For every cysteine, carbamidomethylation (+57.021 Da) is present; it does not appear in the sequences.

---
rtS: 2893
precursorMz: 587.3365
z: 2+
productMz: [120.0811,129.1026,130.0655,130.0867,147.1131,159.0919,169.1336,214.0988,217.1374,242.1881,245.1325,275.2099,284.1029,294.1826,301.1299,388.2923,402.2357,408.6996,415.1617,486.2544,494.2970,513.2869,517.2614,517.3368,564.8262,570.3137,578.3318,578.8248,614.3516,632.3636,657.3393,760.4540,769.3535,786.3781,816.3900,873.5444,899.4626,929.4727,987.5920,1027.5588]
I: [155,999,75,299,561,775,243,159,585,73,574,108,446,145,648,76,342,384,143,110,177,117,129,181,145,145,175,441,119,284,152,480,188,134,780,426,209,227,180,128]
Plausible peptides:
- WNIKDELKK (confident)
Modified residues: none | Calculated mass: 1172.6554 Da | Organism: Homo sapiens
Peak labels:
129.1026 → y1-H2O
130.0867 → y1-NH3
147.1131 → y1
159.0919 → W immonium
242.1881 → internal IK
275.2099 → y2
284.1029 → b2-NH3
301.1299 → b2
388.2923 → y3
486.2544 → internal IKDE
494.2970 → y8 2+
517.3368 → y4
578.3318 → parent-H2O 2+
578.8248 → parent-NH3 2+
614.3516 → y5-H2O
632.3636 → y5
657.3393 → b5
760.4540 → y6
769.3535 → b6-NH3
786.3781 → b6
873.5444 → y7
899.4626 → b7
987.5920 → y8
1027.5588 → b8

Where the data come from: Sample species: Homo sapiens. How were the ions fragmented? By HCD.